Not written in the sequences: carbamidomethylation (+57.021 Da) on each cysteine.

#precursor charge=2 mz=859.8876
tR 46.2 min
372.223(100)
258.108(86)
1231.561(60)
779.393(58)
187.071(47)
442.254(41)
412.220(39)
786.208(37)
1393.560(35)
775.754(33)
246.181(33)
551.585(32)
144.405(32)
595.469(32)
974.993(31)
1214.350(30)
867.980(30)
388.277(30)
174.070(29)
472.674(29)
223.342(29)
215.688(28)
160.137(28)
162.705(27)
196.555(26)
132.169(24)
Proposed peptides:
#1 GEAMVEEGHFAGEEVK, probability 90%
PTMs: none | Chemical formula: C73H111N19O27S | Calculated mass: 1717.7618 Da | Precursor mass error: -0.6 ppm | Bond coverage: 5 of 15 | Protein: Spectrin alpha chain, non-erythrocytic 1 (SPTAN1, A0A671Y1K4) | Residues: 870-885 | Stretches of unproven order: G1-E2, M4-V5, E6-H9, F10-E14, V15-K16
Fragment assignments: b2 = 187.071; y2 = 246.181; b3 = 258.108; y7 = 779.393; y11 = 1231.561

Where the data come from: Biological source: Sparus aurata. Digestion of the proteins employed trypsin. Analysis was carried out on Q Exactive.